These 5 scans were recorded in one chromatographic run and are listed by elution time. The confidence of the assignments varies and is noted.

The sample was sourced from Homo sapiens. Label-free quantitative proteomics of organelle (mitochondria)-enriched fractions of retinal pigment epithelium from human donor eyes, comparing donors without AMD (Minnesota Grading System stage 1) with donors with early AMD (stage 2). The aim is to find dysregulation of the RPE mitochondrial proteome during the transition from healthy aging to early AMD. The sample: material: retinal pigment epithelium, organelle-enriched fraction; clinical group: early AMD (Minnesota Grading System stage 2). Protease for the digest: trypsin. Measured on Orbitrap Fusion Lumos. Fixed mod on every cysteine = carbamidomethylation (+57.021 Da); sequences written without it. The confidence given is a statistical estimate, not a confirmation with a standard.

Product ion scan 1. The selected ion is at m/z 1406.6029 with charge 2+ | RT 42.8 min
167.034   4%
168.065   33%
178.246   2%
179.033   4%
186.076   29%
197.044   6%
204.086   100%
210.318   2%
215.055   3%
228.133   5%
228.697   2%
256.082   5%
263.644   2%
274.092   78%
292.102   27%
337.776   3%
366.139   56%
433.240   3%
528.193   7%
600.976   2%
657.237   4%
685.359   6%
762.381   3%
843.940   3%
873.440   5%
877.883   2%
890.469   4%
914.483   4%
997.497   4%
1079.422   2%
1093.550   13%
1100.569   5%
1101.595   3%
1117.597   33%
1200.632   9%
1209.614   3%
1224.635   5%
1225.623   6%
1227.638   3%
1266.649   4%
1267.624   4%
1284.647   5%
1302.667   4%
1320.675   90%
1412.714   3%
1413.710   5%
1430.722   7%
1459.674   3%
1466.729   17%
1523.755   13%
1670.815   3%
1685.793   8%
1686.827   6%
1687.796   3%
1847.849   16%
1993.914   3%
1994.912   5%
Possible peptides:
- VQPFN(+1694.60)VTQGK	0.90
Calculated mass: 2811.1955 Da; Bond coverage: 3 of 9; Source protein: Lysosome-associated membrane glycoprotein 2 (LAMP2, P13473); Protein's organism: Homo sapiens; Residues the ladder does not order: V1-Q2, P3-V6, T7-Q8, G9-K10
Interpreted peaks: 168.065: HexNAc-2H2O | 186.076: HexNAc-H2O | 204.086: HexNAc | 228.133: b2 | 274.092: NeuAc-H2O | 292.102: NeuAc | 366.139: HexHexNAc | 433.240: y4 | 528.193: Hex2HexNAc | 657.237: HexHexNAcNeuAc | 685.359: b6 | 762.381: Y2²⁺ | 873.440: y8-NH3 | 890.469: y8 | 914.483: b8 | 1117.597: Y0 | 1320.675: Y1 | 1466.729: Y1+Fuc | 1523.755: Y2 | 1685.793: Y3 | 1847.849: Y4

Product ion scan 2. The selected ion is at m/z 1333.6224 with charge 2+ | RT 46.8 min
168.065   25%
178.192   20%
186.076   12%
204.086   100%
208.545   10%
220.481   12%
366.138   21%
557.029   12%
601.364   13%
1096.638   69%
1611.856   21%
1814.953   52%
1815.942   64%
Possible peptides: unassigned

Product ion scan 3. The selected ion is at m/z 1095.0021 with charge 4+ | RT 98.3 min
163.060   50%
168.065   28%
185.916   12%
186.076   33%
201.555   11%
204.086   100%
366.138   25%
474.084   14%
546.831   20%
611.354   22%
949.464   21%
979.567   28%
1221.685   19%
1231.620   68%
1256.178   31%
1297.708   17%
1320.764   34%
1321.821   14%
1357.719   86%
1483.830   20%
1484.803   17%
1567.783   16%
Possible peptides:
- ARPVITVNAGLEVYPSILNQDN(+1864.63)K via the M+1 peak	0.90
Calculated mass: 4374.9834 Da; Bond coverage: 5 of 22; Source protein: Integrin alpha-V (ITGAV, P06756); Protein's organism: Homo sapiens; Residues the ladder does not order: A1-G10, P15-K23
Interpreted peaks: 168.065: HexNAc-2H2O | 186.076: HexNAc-H2O | 204.086: HexNAc | 366.138: HexHexNAc | 546.831: b11²⁺ | 611.354: b12²⁺ | 979.567: b10 | 1221.685: b12 | 1256.178: Y0²⁺ | 1320.764: b13 | 1357.719: Y1²⁺ | 1483.830: b14

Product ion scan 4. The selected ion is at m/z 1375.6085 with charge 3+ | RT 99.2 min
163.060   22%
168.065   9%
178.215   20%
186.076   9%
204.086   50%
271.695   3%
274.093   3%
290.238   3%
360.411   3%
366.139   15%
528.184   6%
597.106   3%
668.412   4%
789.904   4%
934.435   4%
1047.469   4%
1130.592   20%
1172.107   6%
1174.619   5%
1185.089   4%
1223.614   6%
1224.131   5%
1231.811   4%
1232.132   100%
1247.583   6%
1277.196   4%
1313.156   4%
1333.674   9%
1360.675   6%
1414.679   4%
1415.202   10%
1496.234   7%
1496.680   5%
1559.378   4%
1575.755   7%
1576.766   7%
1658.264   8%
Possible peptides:
- DRSPEEYGITVISQPLN(+1864.63)LTK	0.90
Calculated mass: 4123.8088 Da; Bond coverage: 4 of 19; Source protein: Retinal-specific phospholipid-transporting ATPase ABCA4 (ABCA4, P78363); Protein's organism: Homo sapiens; Residues the ladder does not order: D1-I9, T10-V11, S13-Q14, P15-K20
Interpreted peaks: 168.065: HexNAc-2H2O | 186.076: HexNAc-H2O | 204.086: HexNAc | 366.139: HexHexNAc | 528.184: Hex2HexNAc | 1047.469: b9 | 1130.592: Y0²⁺ | 1232.132: Y1²⁺ | 1247.583: b11 | 1333.674: Y2²⁺ | 1360.675: b12 | 1414.679: Y3²⁺ | 1575.755: b14 | 1576.766: Y5²⁺

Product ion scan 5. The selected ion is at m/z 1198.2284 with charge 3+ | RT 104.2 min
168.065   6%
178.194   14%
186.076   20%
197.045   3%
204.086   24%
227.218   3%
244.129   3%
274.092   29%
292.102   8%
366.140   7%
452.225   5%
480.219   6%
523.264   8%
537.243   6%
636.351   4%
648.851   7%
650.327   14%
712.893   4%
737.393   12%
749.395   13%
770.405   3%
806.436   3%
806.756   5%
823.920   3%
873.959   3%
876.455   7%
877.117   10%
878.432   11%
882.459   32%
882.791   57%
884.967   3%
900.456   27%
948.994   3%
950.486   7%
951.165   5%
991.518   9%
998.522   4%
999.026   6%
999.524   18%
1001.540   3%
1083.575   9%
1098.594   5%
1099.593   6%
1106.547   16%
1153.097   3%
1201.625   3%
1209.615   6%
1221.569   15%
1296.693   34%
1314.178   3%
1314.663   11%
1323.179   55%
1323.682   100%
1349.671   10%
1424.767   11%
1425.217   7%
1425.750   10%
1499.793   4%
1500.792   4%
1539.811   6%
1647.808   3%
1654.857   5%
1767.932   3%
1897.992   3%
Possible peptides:
- VENHGLVELDDKPTVVYTISNFR with O-linked sugar of composition HexNAc1Hex1NeuAc2 (+947.323 Da) (unlocalised)	0.90
Interpreted peaks: 168.065: HexNAc-2H2O | 186.076: HexNAc-H2O | 204.086: HexNAc | 244.129: int. DK | 274.092: NeuAc-H2O | 292.102: NeuAc | 366.140: HexHexNAc | 452.225: a4 | 480.219: b4 | 523.264: y4 | 537.243: b5 | 636.351: y5 | 648.851: y11²⁺ | 650.327: b6 | 712.893: y12²⁺ | 737.393: y6 | 749.395: b7 | 770.405: y13²⁺ | 823.920: b15²⁺ | 878.432: b8 | 882.459: y7-H2O | 900.456: y7 | 948.994: y16²⁺ | 991.518: b9 | 998.522: y17²⁺ | 999.026: y17²⁺ iso1 | 999.524: y8 | 1083.575: y19²⁺ | 1098.594: y9 | 1099.593: y9 iso1 | 1106.547: b10 | 1221.569: b11 | 1296.693: y11 | 1323.179: Y0²⁺ | 1323.682: Y0²⁺ iso1 | 1349.671: b12 | 1424.767: y12 | 1539.811: y13 | 1654.857: y14 | 1767.932: y15